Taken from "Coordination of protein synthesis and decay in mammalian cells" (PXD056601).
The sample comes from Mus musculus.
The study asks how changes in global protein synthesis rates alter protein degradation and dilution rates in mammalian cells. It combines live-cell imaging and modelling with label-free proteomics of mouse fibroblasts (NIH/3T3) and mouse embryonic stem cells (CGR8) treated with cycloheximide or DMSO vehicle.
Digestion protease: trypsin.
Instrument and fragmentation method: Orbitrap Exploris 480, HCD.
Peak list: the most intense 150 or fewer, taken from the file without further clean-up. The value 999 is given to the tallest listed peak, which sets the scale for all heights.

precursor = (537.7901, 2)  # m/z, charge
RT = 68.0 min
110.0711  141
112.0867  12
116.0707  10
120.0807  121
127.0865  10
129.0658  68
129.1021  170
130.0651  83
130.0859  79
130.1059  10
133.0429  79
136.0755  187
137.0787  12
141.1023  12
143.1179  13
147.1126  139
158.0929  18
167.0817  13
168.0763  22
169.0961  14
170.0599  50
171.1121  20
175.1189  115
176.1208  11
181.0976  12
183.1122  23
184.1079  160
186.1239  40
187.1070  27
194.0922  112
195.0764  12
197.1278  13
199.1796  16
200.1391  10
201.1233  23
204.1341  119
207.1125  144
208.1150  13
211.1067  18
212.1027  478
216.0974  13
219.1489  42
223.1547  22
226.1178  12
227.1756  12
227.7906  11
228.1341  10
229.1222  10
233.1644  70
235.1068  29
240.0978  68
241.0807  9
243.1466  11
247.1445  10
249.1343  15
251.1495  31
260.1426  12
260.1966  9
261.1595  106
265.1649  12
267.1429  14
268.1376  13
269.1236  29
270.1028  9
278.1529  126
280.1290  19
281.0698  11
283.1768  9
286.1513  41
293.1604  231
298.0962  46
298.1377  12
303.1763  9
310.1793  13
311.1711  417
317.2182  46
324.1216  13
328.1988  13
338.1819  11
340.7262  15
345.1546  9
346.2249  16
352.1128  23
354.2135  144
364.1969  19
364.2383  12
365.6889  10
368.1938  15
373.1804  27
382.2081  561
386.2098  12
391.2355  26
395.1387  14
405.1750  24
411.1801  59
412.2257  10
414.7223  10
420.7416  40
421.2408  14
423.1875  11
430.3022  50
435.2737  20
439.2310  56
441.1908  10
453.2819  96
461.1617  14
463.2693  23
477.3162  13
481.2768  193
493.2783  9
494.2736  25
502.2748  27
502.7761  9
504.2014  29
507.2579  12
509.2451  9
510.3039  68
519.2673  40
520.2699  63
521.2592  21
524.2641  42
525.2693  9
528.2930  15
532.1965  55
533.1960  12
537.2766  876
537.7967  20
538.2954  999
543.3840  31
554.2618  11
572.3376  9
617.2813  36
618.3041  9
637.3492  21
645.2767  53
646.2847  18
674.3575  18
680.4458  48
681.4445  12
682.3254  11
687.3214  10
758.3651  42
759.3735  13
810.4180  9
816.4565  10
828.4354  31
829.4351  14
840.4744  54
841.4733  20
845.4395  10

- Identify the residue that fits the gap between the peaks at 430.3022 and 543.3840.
  Taking the difference yields 113.0818, in agreement with leucine or isoleucine (L/I), residue mass 113.0841.

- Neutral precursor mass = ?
  1073.566 Da; that is (m/z − 1.00728) times 2.

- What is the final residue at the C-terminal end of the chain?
  Lysine (K)

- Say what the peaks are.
  m/z 110.0711: immonium H
m/z 129.1021: y1-H2O
m/z 130.0859: y1-NH3
m/z 130.1059: y1-H2O+i
m/z 133.0429: immonium C(cam)
m/z 136.0755: immonium Y
m/z 137.0787: immonium Y+i
m/z 147.1126: y1
m/z 186.1239: y2-H2O
m/z 187.1070: y2-NH3
m/z 204.1341: y2
m/z 207.1125: a2
m/z 208.1150: a2+i
m/z 235.1068: b2
m/z 317.2182: y3
m/z 340.7262: y6²⁺
m/z 395.1387: b3
m/z 411.1801: C(cam)HI internal
m/z 412.2257: y7-NH3²⁺
m/z 420.7416: y7²⁺
m/z 421.2408: y7²⁺+i
m/z 430.3022: y4
m/z 461.1617: YC(cam)H internal
m/z 477.3162: HILL internal
m/z 502.2748: y8²⁺
m/z 502.7761: y8²⁺+i
m/z 504.2014: a4
m/z 524.2641: C(cam)HIL internal
m/z 525.2693: C(cam)HIL internal+i
m/z 532.1965: b4
m/z 533.1960: b4+i
m/z 543.3840: y5
m/z 645.2767: b5
m/z 646.2847: b5+i
m/z 680.4458: y6
m/z 681.4445: y6+i
m/z 758.3651: b6
m/z 759.3735: b6+i
m/z 840.4744: y7
m/z 841.4733: y7+i

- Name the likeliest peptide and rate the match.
  AYC(cam)HILLGK
Estimated probability: 99%
Could also be: none

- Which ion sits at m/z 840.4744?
  mz=840.4744; ion=y7; description=the last 7 residues (CHILLGK), charge 1+

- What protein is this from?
  Protein SGT1 homolog (Sugt1, Q9CX34), residues 52 to 60.